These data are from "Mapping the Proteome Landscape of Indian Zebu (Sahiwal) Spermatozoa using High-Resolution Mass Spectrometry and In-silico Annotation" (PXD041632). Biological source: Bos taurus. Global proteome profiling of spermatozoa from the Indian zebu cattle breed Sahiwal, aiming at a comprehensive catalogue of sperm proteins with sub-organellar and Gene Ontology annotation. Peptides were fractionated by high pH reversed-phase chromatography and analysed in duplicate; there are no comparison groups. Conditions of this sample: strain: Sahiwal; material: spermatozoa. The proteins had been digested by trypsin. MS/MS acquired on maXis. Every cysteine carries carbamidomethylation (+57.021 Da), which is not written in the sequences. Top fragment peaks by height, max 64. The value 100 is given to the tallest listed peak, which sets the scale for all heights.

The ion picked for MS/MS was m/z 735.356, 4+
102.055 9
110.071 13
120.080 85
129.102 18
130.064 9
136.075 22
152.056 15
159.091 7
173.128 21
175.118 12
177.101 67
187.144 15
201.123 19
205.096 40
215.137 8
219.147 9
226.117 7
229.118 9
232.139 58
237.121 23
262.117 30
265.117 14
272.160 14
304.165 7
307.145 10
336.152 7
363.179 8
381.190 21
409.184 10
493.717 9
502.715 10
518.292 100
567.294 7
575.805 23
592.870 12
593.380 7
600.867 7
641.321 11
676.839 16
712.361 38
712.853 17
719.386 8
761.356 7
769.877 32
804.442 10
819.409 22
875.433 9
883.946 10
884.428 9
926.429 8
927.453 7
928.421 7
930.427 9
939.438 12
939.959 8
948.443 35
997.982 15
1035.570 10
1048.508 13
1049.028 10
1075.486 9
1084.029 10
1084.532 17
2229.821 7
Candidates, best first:
* GFGFVTYATVEEVDAAMN[Deamidated]ARPHKVDGR (99%)
Mods: deamidation on N18
Calculated monoisotopic mass: 2937.4079 Da
Matched intensity: 76%
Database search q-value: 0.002
Protein: Heterogeneous nuclear ribonucleoprotein A1 (HNRNPA1, P09867)
Location: 56-82
Peaks accounted for:
102.055 9 immonium E
110.071 13 immonium H
120.080 85 immonium F
129.102 18 none
130.064 9 none
136.075 22 immonium Y
152.056 15 none
159.091 7 none
173.128 21 VT-CO internal
175.118 12 y_1
177.101 67 a_2
187.144 15 none
201.123 19 VT internal
205.096 40 b_2
215.137 8 none
219.147 9 none
226.117 7 none
229.118 9 VE internal
232.139 58 y_2
237.121 23 TY-CO internal
262.117 30 b_3
265.117 14 TY internal
272.160 14 ATV internal
304.165 7 GFV internal
307.145 10 none
336.152 7 TYA internal
363.179 8 none
381.190 21 a_4
409.184 10 b_4
493.717 9 none
502.715 10 none
518.292 100 y_9++
567.294 7 y_10-NH3++
575.805 23 y_10++
592.870 12 none
593.380 7 none
600.867 7 none
641.321 11 y_11++
676.839 16 y_12++
712.361 38 y_13++
712.853 17 none
719.386 8 none
761.356 7 y_14-NH3++
769.877 32 y_14++
804.442 10 none
819.409 22 y_15++
875.433 9 none
883.946 10 none
884.428 9 none
926.429 8 b_9-H2O
927.453 7 none
928.421 7 none
930.427 9 none
939.438 12 y_17-H2O++
939.959 8 none
948.443 35 y_17++
997.982 15 y_18++
1035.570 10 y_9
1048.508 13 y_19++
1049.028 10 none
1075.486 9 none
1084.029 10 y_20++
1084.532 17 y_20++ 13C
2229.821 7 none